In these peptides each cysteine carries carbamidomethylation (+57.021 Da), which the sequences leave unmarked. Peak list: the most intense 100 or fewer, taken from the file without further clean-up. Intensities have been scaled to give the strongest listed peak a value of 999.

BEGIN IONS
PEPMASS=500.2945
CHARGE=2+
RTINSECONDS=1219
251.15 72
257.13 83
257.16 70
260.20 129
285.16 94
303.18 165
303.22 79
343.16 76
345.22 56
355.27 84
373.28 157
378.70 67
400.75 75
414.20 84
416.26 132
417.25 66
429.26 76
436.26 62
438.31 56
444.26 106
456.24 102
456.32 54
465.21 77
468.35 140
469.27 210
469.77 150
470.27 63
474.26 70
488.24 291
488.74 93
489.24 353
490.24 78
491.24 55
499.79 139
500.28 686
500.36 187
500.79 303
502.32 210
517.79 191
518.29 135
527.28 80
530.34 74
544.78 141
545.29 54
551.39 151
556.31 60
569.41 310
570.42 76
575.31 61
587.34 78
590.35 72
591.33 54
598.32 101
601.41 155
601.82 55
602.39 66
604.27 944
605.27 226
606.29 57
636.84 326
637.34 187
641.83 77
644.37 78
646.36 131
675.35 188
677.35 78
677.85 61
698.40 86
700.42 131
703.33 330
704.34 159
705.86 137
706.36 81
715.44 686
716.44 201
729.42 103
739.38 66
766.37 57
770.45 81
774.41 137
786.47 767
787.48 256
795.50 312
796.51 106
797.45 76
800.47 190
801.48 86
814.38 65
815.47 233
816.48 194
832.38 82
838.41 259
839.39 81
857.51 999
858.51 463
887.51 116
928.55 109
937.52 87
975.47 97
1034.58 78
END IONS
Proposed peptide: AAAANVELLK
Estimated probability: 99%
Molecular formula: C44H78N12O14; Calculated monoisotopic mass: 998.5760 Da; Error: -1.6 ppm; Cleavages seen: 7 of 9; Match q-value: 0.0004; Source protein: Uncharacterized protein (MXAN_0572, Q1DET2); Order not shown by the fragments: N5-V6, L9-K10
Identified fragments: internal AAN (257.13), a_4 (257.16), y_2 (260.20), b_4 (285.16), internal NVE (343.16), y_3-H2O (355.27), y_3 (373.28), internal ANVE (414.20), y_8²⁺ (429.26), y_4 (502.32), y_6 (715.44), y_6 iso1 (716.44), y_7 (786.47), y_7 iso1 (787.48), y_8 (857.51), y_8 iso1 (858.51), y_9 (928.55)

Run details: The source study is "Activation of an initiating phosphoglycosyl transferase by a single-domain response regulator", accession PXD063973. This sample is of Myxococcus xanthus DK 1622 origin. Sample details: strain: DK1622 background; material: cells. Peptides were produced with trypsin as the protease. Acquisition: HCD on Orbitrap Exploris 480.